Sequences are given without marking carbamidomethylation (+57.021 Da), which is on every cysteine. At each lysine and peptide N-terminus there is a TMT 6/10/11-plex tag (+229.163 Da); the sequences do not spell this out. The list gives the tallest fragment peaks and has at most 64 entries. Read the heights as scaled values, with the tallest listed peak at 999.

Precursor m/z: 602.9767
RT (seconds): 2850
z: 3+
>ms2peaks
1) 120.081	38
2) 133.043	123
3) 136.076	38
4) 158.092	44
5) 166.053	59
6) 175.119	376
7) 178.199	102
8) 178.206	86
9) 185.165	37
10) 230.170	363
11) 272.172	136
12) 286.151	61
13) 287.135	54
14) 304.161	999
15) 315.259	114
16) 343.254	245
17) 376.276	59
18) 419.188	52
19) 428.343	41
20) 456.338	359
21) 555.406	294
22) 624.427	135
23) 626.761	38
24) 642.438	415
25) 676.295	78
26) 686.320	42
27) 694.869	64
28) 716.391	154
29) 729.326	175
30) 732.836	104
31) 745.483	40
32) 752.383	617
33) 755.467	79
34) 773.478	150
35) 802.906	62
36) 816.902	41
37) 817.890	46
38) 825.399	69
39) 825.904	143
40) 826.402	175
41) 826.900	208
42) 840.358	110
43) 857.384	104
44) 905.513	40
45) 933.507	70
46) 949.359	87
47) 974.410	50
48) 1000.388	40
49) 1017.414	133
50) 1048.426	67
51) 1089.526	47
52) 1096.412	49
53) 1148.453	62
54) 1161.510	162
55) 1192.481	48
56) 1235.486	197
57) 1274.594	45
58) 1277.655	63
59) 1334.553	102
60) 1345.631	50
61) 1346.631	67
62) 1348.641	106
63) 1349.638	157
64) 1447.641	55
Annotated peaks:
ion	m/z
y1	175.119
y2	304.161
y3	419.188
y10(2+)	626.761
y11(2+)	676.295
y12(2+)	732.836
b1	343.254
b2	456.338
b3	555.406
b4	642.438
b5	773.478
b6	933.507
b10(2+)	694.869
b11(2+)	752.383
b12(2+)	816.902
y1-NH3	158.092
y2-H2O	286.151
y2-NH3	287.135
y6-NH3	729.326
y7-NH3	857.384
y8-NH3	1017.414
y9-NH3	1148.453
y10-NH3	1235.486
y11-NH3	1334.553
y12-NH3	1447.641
b4-H2O	624.427
b5-H2O	755.467
a1	315.259
a2	428.343
a5	745.483
a6	905.513
C(cam) immonium	133.043
cleaved tag	230.170
Rank 1: LLVSMCQGNRDER (99%)
Mods: only the fixed ones
Bond coverage: 9 of 12
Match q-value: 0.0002
Organism: Mus musculus

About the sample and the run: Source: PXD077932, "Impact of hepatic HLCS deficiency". Source species: Mus musculus. The sample: run type: fraction series; material: liver; genotype: Hlcs floxed; time: 24 h fasted; tmt mix: eGFP-injected control and iCre-injected Hlcs liver knockout; fraction: 10. Digestion enzyme: trypsin. Setup: Orbitrap Fusion Lumos, HCD.